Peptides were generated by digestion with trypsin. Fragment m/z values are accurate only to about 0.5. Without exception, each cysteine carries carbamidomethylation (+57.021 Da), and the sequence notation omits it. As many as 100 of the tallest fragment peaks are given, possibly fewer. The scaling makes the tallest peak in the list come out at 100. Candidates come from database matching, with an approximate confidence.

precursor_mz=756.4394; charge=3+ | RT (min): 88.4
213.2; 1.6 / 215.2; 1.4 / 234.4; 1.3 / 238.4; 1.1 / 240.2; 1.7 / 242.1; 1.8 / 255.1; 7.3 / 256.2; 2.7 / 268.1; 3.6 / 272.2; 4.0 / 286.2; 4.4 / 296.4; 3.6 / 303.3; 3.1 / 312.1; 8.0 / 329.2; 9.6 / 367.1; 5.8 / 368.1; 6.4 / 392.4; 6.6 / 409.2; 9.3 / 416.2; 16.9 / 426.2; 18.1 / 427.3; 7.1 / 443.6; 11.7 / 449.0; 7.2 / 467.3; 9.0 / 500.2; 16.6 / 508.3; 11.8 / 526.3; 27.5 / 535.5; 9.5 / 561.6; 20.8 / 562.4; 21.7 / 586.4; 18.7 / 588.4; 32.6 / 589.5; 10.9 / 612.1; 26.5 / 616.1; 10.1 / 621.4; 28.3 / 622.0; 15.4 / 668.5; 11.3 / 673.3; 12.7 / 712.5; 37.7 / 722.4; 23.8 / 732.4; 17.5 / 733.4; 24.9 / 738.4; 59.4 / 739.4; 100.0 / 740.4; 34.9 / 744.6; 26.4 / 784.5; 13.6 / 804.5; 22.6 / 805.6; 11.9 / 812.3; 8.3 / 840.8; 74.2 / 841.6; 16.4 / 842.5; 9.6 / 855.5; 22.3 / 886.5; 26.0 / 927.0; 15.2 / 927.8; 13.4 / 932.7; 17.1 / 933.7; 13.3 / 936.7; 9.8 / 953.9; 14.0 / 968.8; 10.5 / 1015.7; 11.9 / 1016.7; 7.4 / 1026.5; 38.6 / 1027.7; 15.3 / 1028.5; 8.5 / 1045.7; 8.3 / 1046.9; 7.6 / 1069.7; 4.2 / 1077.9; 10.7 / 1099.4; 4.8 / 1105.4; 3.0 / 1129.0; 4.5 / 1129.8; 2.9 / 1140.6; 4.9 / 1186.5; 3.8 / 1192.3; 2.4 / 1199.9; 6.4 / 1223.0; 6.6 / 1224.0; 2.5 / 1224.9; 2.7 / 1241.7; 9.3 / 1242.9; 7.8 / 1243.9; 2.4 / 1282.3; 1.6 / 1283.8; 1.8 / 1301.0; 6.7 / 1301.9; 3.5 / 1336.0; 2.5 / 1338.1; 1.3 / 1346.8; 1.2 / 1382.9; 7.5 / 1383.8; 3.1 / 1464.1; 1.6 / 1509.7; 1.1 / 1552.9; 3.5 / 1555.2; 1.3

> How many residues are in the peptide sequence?
A total of 21 residues.

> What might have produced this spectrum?
1. IGGATERMPIPVIQAFGILKR, very high

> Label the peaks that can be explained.
  1026.5 b10
  621.4 y11++
  612.1 b12++
  733.4 y6
  804.5 y7
  562.4 b11++
  586.4 y5
  732.4 b14++
  932.7 y8
  416.2 y3
  805.6 y7 iso1
  668.5 b13++
  1077.9 y20++
  409.2 b8++ or y11-NH3+++
  1241.7 y11
  1045.7 y9
  1242.9 y11 iso1
  286.2 y2-NH3
  303.3 y2

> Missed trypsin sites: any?
The enzyme failed to cut after R7 and K20, giving a count of 2.

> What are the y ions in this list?
y2, y3, y5, y6, y7, y8, y9, y11 and y20.

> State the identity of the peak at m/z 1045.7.
The ion y9 gives the peak at m/z 1045.7; it corresponds to the last 9 residues (IQAFGILKR), charge 1+.

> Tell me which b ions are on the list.
b10, b11, b12, b13 and b14.